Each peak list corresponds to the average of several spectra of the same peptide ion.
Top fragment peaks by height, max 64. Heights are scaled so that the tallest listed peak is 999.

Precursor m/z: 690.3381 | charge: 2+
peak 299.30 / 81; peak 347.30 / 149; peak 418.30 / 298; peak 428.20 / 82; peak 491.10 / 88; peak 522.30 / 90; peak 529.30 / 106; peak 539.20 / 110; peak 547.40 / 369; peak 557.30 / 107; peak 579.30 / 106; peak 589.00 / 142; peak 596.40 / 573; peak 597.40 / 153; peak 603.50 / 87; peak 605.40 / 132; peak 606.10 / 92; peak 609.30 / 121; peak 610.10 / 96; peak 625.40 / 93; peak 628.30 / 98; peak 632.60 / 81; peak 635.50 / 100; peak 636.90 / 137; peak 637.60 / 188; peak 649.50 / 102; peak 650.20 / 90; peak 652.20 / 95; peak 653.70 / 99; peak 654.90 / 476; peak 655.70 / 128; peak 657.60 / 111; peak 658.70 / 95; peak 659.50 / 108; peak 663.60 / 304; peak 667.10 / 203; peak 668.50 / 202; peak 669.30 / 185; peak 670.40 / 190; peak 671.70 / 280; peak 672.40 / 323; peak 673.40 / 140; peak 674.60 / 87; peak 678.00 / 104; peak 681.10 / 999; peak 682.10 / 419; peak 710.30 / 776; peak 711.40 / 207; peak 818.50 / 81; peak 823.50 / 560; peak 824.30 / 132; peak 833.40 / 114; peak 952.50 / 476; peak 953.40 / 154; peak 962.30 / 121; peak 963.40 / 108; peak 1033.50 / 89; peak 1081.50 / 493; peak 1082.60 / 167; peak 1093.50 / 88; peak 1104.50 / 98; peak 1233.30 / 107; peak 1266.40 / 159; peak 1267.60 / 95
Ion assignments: b3 299.30 | y3 347.30 | y4 418.30 | b4 428.20 | a5 or y5-H2O 529.30 | b5-H2O 539.20 | y5 547.40 | b5 557.30 | y10++ 605.40 | b6 670.40 | parent-H2O++ 681.10 | y6 710.30 | y6 isotope 711.40 | y7 823.50 | b7 833.40 | y8 952.50 | y8 isotope 953.40 | b9 1033.50 | y9 1081.50 | y9 isotope 1082.60 | b10 1104.50
Proposed peptide: IGQEELYEAAEK, probability 99%
Mods: none | Molecular formula: C60H94N14O23 | Theoretical neutral mass: 1378.6616 Da | Bonds covered: 9 of 11 | Taxon: Schizosaccharomyces pombe | Stretches of unproven order: I1-G2, E11-K12

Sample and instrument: Sampled organism(s): Schizosaccharomyces pombe. The spectra were recorded with CID fragmentation. MS2 resolution: low (0.5 m/z tolerance).